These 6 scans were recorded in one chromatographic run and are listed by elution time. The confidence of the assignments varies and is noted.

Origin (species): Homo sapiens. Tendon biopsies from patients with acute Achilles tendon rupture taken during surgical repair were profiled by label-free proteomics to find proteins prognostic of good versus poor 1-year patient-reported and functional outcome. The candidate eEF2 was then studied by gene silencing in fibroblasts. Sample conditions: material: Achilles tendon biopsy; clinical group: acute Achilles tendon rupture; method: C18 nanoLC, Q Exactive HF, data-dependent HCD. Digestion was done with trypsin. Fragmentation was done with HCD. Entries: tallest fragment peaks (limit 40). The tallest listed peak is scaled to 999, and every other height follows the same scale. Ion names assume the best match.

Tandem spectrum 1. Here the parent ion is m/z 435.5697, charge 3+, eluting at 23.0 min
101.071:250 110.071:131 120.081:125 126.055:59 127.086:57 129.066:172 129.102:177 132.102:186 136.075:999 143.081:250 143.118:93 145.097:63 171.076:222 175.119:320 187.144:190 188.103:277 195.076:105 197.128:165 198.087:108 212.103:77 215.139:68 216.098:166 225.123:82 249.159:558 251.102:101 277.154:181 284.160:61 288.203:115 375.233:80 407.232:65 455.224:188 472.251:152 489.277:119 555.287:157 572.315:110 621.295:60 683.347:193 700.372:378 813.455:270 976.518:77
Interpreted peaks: 175.119: y1+, 288.203: y2+, 375.233: y3+, 489.277: y4+, 572.315: y5+, 700.372: y6+, 813.455: y7+, 407.232: y7++, 976.518: y8+, 216.098: b2+, 472.251: y4-NH3+, 555.287: y5-NH3+, 683.347: y6-NH3+, 198.087: b2-H2O+, 188.103: a2+, 187.144: internal TL-CO, 197.128: internal TL-H2O, 212.103: internal QT(-h2o), 215.139: internal TL, 249.159: internal LY-CO, 277.154: internal LY, 101.071: imm Q, 136.075: imm Y
Assignment: NTLYLQT(-h2o)NSLR 0.90
Formula: C57H93N17O18
Calculated mass: 1303.6884 Da
Share of listed intensity explained: 70%
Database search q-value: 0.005
Observed mass: 1303.687 Da

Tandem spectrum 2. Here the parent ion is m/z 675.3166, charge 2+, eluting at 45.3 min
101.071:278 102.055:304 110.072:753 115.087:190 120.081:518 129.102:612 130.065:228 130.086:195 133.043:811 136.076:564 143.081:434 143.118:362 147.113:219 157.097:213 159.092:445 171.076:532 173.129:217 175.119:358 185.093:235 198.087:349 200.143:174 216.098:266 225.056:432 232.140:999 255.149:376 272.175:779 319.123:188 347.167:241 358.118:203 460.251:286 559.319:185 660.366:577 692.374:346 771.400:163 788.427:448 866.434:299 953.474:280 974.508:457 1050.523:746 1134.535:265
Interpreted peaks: 175.119: y1+, 232.140: y2+, 347.167: y3+, 460.251: y4+, 559.319: y5+, 660.366: y6+, 788.427: y7+, 974.508: y8+, 1134.535: y9+, 216.098: b2+, 771.400: y7-NH3+, 198.087: b2-H2O+, 358.118: b3-H2O+, 101.071: imm Q, 133.043: imm C(cam), 159.092: imm W
Assignment: (cam)-GTC(cam)WQTVIDGR 0.65
Observed mass: 1348.619 Da

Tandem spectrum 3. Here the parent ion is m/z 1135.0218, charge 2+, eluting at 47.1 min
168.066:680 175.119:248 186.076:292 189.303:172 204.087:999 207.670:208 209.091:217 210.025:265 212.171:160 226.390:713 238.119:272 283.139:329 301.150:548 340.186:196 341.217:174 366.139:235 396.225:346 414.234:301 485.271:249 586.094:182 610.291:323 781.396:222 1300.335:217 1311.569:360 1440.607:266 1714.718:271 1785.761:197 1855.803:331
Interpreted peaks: 175.119: y1+, 610.291: y5+, 1311.569: y12+, 1440.607: y13+, 1855.803: y17+, 301.150: b2+, 414.234: b3+, 485.271: b4+, 283.139: b2-H2O+, 396.225: b3-H2O+
Assignment: (cam)-DKLAAC(cam)LEGNC(cam)AEGLGTNYR 0.25 / DK(cam)LAAC(cam)LEGNC(cam)AEGLGTNYR 0.10
Observed mass: 2268.029 Da

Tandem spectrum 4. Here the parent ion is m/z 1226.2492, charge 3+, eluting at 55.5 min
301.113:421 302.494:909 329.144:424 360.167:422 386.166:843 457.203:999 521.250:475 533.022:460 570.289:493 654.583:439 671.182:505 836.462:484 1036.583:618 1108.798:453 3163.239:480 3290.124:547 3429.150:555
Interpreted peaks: 836.462: y8+, 1036.583: y10+, 386.166: b3+, 457.203: b4+, 570.289: b5+, 301.113: internal DNA
Assignment: (cam)-VDNALQSGNSQESVTEQDSKDSTYSLSSTLTLSK 0.40
Observed mass: 3675.726 Da

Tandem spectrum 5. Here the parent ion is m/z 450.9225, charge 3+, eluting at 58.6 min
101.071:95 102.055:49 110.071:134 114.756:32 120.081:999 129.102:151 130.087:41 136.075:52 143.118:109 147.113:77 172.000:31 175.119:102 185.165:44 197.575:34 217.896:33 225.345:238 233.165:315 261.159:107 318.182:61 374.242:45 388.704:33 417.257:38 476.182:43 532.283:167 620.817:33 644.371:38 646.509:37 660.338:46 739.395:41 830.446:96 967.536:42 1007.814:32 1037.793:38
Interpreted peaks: 175.119: y1+, 417.257: y3+, 532.283: y4+, 660.338: y5+, 830.446: y7+, 261.159: b2+, 374.242: b3+, 233.165: a2+, 318.182: internal LFG, 101.071: imm Q, 120.081: imm F
Assignment: FLLFGIQDGK(cam)R 0.70
Observed mass: 1349.746 Da

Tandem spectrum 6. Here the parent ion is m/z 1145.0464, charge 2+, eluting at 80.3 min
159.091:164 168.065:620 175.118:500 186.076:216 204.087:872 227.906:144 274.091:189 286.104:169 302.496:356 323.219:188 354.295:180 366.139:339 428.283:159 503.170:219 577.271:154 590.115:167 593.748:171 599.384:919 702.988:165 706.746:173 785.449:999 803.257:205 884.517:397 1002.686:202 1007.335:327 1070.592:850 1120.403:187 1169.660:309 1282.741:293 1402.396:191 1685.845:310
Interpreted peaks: 175.118: y1+, 599.384: y5+, 785.449: y7+, 884.517: y8+, 1070.592: y9+, 1169.660: y10+, 1282.741: y11+, 1685.845: y15+, 503.170: b5+, 1007.335: b10+, 1120.403: b11+, 803.257: b8-H2O+, 159.091: imm W
Assignment: (cam)-SGEGDTGC(cam)GELVWVGEPLTLR 0.30
Observed mass: 2288.078 Da